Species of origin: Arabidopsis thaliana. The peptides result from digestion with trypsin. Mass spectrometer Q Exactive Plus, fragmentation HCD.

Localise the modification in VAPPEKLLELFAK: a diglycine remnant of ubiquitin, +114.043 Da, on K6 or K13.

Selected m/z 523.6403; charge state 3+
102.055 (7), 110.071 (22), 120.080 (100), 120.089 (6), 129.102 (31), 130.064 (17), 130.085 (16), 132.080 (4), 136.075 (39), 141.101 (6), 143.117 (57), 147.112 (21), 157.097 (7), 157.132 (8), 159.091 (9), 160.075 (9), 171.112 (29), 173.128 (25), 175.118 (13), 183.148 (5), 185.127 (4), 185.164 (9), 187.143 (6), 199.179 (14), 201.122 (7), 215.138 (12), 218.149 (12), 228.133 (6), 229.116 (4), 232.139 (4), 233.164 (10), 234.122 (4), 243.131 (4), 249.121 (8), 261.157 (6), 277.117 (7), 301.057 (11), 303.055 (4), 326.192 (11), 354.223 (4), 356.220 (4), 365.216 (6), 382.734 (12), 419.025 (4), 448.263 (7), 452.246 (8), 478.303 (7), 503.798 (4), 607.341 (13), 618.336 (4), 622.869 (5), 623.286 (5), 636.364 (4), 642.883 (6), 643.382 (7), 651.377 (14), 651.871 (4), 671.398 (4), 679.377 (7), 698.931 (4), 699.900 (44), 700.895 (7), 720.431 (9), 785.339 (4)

The modification is assigned to K6: VAPPEK[+114.0429]LLELFAK. Agreement with y1 at 147.112, y2 at 218.149 and y5 at 607.341 is found for K6 but not for K13.

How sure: 0.99
Peaks accounted for:
* 102.055 = imm E
* 120.080 = imm F
* 129.102 = y1-H2O
* 130.085 = y1-NH3
* 143.117 = a2
* 147.112 = y1
* 171.112 = b2
* 201.122 = y2-NH3
* 215.138 = internal-LE-CO
* 218.149 = y2
* 233.164 = internal-LF-CO
* 243.131 = internal-LE
* 261.157 = internal-LF
* 356.220 = internal-LLE
* 365.216 = b4
* 478.303 = y4
* 607.341 = y5
* 651.377 = y10²⁺
* 679.377 = internal-PPEK[+114.0429]L
* 699.900 = y11²⁺
* 720.431 = y6